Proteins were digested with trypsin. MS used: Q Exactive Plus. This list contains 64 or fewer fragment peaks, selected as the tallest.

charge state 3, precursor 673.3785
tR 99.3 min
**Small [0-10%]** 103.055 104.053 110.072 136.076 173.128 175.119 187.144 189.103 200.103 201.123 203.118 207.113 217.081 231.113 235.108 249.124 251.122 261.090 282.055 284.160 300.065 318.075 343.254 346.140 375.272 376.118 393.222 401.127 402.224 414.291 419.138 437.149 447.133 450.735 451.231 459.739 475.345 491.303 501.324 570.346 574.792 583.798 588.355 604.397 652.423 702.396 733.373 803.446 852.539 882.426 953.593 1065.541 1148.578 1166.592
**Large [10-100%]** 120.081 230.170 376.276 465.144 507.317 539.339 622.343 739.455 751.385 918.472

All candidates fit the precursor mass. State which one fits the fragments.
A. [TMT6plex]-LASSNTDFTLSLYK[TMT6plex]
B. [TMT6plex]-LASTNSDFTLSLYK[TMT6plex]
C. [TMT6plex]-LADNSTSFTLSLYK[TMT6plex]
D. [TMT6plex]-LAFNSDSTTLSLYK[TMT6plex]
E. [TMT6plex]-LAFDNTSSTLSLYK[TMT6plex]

A, that is, [TMT6plex]-LASSNTDFTLSLYK[TMT6plex]. Matched b and y ions: 15 for A, 13 for B, 11 for C, 10 for D and 10 for E.

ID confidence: 99%
Peak identities:
- imm F, 120.081
- imm Y, 136.076
- internal-LS-CO, 173.128
- internal-LS, 201.123
- internal-TD, 217.081
- tag ion, 230.170
- internal-FT-H2O, 231.113
- internal-FT, 249.124
- b1, 343.254
- y1, 376.276
- b2, 414.291
- b3, 501.324
- y2, 539.339
- b4-H2O, 570.346
- b4, 588.355
- y3, 652.423
- b5, 702.396
- y4, 739.455
- b6, 803.446
- y5, 852.539
- b7, 918.472
- y6, 953.593
- b8, 1065.541
- b9-H2O, 1148.578
- b9, 1166.592